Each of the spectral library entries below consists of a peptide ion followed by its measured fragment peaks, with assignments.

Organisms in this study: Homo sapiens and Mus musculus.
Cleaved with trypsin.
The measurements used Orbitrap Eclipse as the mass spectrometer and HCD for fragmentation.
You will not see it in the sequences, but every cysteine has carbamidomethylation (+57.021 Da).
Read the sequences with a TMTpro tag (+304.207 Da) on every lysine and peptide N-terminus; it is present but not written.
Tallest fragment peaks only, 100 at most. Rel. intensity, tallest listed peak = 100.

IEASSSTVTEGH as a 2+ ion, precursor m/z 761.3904
121.1101 / 3
136.7827 / 3
142.4496 / 3
144.9194 / 3
149.4870 / 3
149.5373 / 2
149.5423 / 3
149.5468 / 4
149.5513 / 3
149.5558 / 5
149.5607 / 6
149.5653 / 4
149.5699 / 7
149.5745 / 6
149.5791 / 7
149.5837 / 9
149.5882 / 15
149.5931 / 23
149.5979 / 17
149.6025 / 40
149.6078 / 64
149.6131 / 41
149.6177 / 19
149.6224 / 25
149.6275 / 17
149.6319 / 11
149.6367 / 9
149.6411 / 6
149.6456 / 8
149.6503 / 5
149.6550 / 7
149.6596 / 3
149.6643 / 5
149.6689 / 4
149.6779 / 3
149.6874 / 4
149.6966 / 4
149.7287 / 3
149.7331 / 3
149.7746 / 3
156.0766 / 77 y1
157.0608 / 4
167.0925 / 9
178.0607 / 4
181.4388 / 3
181.4761 / 100
195.0874 / 13 y2-H2O
213.0980 / 54 y2
216.7112 / 3
226.0825 / 3
269.8370 / 4
305.2142 / 7 tag ion
324.1312 / 5 y3-H2O
342.1408 / 8 y3
344.2037 / 5
353.2086 / 8
354.4467 / 4
384.8719 / 4
390.3041 / 16 a1
418.2986 / 20 b1
430.0945 / 4
443.1883 / 15 y4
517.7736 / 4
547.3411 / 20 b2
550.0332 / 3
593.0989 / 3
599.6163 / 4
611.0231 / 3
618.3782 / 18 b3
642.9619 / 3
687.3990 / 5 b4-H2O
688.4008 / 5
705.4092 / 11 b4
774.4308 / 5 b5-H2O
775.4292 / 5
792.4421 / 11 b5
861.4627 / 14 b6-H2O
863.9637 / 4
879.4697 / 5 b6
880.4752 / 6
944.5054 / 5
962.5115 / 10 b7-H2O
963.5161 / 18
980.5209 / 9 b7
981.5257 / 11 b7 13C
1062.5858 / 4
1080.5958 / 6
1487.8439 / 4
Chance of being right: 99%